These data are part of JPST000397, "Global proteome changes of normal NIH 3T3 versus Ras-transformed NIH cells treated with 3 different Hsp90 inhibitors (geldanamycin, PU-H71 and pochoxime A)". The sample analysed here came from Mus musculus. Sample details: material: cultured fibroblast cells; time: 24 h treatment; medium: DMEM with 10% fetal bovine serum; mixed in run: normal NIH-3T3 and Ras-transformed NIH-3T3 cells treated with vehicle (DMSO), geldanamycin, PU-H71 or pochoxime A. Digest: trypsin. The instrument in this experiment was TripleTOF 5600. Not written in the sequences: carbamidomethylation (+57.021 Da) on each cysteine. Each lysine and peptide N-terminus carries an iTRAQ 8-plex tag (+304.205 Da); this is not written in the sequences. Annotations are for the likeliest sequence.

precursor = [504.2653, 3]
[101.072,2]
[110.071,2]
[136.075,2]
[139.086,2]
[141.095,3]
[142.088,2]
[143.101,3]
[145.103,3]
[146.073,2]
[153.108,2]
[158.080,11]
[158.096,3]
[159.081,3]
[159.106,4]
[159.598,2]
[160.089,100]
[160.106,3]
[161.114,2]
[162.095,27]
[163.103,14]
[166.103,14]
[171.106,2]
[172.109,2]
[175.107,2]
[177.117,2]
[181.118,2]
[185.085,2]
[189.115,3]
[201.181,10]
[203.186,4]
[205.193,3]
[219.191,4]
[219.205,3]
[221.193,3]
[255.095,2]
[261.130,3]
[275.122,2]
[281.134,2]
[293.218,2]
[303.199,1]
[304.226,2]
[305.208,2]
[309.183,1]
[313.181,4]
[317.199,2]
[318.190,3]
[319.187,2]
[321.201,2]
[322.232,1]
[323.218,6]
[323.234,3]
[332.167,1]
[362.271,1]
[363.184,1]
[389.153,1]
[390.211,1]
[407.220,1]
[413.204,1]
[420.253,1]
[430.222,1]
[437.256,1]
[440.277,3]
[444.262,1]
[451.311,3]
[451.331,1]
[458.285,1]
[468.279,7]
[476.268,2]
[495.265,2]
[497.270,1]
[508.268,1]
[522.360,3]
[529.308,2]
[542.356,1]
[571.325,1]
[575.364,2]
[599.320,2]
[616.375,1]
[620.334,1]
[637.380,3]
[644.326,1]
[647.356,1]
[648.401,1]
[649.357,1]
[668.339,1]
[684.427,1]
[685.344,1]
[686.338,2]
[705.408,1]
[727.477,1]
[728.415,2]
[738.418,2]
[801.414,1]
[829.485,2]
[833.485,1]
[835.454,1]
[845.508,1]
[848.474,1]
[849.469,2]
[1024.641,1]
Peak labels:
  136.075 Y immonium
  440.277 a(1)+
  451.311 y(1)+
  468.279 b(1)+
  522.360 y(2)+
  571.325 a(2)+
  599.320 b(2)+
  637.380 y(3)+
  668.339 b(3)-H2O+
  686.338 b(3)+
  738.418 y(4)+
Possible identities: {"YMSSTDAK": 0.90}
Matched intensity: 8% | Bonds covered: 7 of 7 | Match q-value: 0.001 | Protein: Protein unc-45 homolog A (Unc45a, Q99KD5) | Residues: 145-152 | Taxon: Mus musculus | Order not shown by the fragments: none